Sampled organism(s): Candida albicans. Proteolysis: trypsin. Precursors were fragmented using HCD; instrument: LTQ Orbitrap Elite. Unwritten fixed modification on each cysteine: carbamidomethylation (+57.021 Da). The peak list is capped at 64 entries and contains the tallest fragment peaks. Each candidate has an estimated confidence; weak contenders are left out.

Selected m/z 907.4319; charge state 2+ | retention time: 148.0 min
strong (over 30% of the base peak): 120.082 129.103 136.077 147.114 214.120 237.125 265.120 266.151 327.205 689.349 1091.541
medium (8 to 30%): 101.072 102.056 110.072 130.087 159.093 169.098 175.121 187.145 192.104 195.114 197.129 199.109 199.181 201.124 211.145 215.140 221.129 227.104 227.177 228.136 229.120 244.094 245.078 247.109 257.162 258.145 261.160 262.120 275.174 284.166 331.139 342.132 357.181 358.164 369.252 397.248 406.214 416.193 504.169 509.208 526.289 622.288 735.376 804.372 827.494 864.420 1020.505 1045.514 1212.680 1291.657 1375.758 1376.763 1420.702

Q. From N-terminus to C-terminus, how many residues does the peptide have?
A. Length: 14 residues.

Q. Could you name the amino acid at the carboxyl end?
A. The residue is lysine (K).

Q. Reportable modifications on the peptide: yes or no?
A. No, there is none to report.

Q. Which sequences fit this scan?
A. YTIDEFLQDPWMQK [99%]

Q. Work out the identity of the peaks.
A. 147.114 is y1 | 275.174 is y2 | 406.214 is y3 | 689.349 is y5 | 804.372 is y6 | 1045.514 is y8 | 265.120 is b2 | 129.103 is y1-H2O | 130.087 is y1-NH3 | 257.162 is y2-H2O | 258.145 is y2-NH3 | 247.109 is b2-H2O | 864.420 is b7-H2O | 237.125 is a2 | 357.181 is int(LQD) | 358.164 is int(IDE) | 101.072 is immonium Q | 102.056 is immonium E | 120.082 is immonium F | 136.077 is immonium Y | 159.093 is immonium W

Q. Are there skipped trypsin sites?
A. Zero missed sites.

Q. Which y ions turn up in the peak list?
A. y1, y2, y3, y5, y6 and y8.

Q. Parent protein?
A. non-specific serine/threonine protein kinase (RCK2, A0A1D8PI07), residues 408 to 421.